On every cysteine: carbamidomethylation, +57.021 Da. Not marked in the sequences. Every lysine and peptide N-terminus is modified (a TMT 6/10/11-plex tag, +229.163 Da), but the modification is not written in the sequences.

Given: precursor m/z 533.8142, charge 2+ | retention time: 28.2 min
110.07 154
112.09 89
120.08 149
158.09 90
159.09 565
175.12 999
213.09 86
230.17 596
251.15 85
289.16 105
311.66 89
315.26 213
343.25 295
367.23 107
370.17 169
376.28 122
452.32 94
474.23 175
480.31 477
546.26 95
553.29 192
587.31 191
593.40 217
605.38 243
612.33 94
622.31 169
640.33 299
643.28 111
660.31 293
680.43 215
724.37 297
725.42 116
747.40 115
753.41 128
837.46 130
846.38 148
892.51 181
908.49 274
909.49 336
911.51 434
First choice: LHISPDR
Probability: 0.99
Mods: only the fixed ones; Formula: C44[13C]4H80N13[15N]O13; Intensity explained: 52%; Bond coverage: 5 of 6; Protein match: Macrophage migration inhibitory factor (Mif, P34884); Position in protein: 88-94; Precursor neutral mass: 1065.614 Da
Labelled peaks:
y1	175.12
y4	474.23
y5	587.31
y6	724.37
b1	343.25
b2	480.31
b3	593.40
b4	680.43
b6	892.51
y1-NH3	158.09
y3-NH3	370.17
a1	315.26
a2	452.32
int. PD	213.09
int. HI	251.15
Imm-H	110.07
Imm-R-NH3	112.09
intact tag	230.17
Likely also present: HGESLWNQENR (3+), giving y2 289.16, y4 546.26, b3 553.29, b4 640.33, y5 660.31, b5 753.41, y6 846.38

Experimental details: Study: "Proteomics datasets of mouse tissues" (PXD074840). Material from Mus musculus was analysed. Sample details: strain: C57BL/6N; sex: male and female mixed in TMT set. Peptides were produced with trypsin as the protease. Peptides were fragmented with HCD and the spectra were recorded on Orbitrap Exploris 240.